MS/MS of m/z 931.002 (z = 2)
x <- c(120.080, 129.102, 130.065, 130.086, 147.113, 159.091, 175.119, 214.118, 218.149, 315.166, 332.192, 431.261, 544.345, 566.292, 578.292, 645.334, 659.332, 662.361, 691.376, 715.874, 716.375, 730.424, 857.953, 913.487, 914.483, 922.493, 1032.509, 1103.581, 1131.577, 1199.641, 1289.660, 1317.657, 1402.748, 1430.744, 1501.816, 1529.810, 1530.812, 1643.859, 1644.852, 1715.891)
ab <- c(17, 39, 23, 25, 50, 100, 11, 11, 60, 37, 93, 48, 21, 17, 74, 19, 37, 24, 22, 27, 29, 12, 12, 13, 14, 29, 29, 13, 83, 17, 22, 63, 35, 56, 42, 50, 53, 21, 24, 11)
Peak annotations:
* 147.11 = y1 +K
* 218.15 = y2 +A
* 332.19 = y3 +N
* 431.26 = y4 +V
* 544.35 = y5 +L
* 730.42 = y6 +W
* 1199.64 = y11
* 662.36 = b6
* 1032.51 = b10
* 1131.58 = b11 +V
* 566.29 = b11 2+
* 1317.66 = b12 +W
* 659.33 = b12 2+
* 1430.74 = b13 +L
* 715.87 = b13 2+
* 1529.81 = b14 +V
* 1643.86 = b15 +N
* 857.95 = b16 2+ +A
* 129.10 = y1-H2O
* 130.09 = y1-NH3
* 315.17 = y3-NH3
* 645.33 = b6-NH3
* 1103.58 = a11
* 1289.66 = a12
* 1402.75 = a13
* 1501.82 = a14
* 922.49 = p-NH3 2+
* 214.12 = VN internal
* 120.08 = imm. F
* 159.09 = imm. W
* 716.38 = b13 2+ iso1
* 1530.81 = b14 iso1
* 1644.85 = b15 iso1
Plausible peptides:
1) FSGTIRPGSEVWLVNAK | 99%
PTMs: none
Theoretical neutral mass: 1859.9894 Da
Share of listed intensity explained: 88%
Cleavages seen: 8 of 16
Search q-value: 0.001
Neutral mass: 1859.989 Da
Cleavage: one end was not made by the enzyme
Order not shown by the fragments: F1-R6, P7-E10

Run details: The sample: organism: Metallosphaera javensis; material: whole cells; treatment: none (host monoculture). Digestion: trypsin. Instrument used: Orbitrap Exploris 480. Fragmentation used: HCD.